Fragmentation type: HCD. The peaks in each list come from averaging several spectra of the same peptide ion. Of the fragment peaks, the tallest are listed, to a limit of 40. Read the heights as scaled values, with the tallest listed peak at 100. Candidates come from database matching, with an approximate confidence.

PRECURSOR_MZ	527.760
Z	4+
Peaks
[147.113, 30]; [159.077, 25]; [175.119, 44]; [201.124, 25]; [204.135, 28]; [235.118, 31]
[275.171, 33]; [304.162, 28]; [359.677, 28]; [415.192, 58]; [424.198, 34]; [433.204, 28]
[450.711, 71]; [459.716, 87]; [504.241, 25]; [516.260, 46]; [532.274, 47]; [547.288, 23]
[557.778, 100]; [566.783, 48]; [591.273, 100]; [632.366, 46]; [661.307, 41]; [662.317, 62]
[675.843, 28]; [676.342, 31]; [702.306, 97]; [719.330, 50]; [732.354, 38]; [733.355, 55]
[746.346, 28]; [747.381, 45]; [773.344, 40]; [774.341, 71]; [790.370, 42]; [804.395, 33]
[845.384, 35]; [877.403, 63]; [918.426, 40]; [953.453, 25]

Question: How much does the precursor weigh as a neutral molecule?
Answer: 2107.011 Da; that is (m/z − 1.00728) times 4.

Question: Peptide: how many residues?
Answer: 20 residues long.

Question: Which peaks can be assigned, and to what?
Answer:
y1+ +K: 147.11
y2+ +G: 204.14
y3+ +A: 275.17
y5+ +ND: 504.24
y6+ +S: 591.27
y7+ +Q: 719.33
y8+ +A: 790.37
y9+ +S: 877.40
b2+ +HP: 235.12
b6+: 746.35
b7++ +T: 424.20
b8+ +A: 918.43
b8++: 459.72
b9++ +L: 516.26
b10++ +T: 566.78
y7-NH3+: 702.31
y8-NH3+: 773.34
b7-H2O++: 415.19
b8-H2O++: 450.71
b10-H2O++: 557.78
SA internal: 159.08
TV internal: 201.12

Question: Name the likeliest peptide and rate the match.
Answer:
1) HPHM[Oxidation]NITALTVSAQSNDAGK [0.99]

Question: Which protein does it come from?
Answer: N-acetyl-gamma-glutamyl-phosphate reductase (argC, P11446), residues 24 to 43.

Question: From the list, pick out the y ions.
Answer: y1, y2, y3, y5, y6, y7, y8 and y9.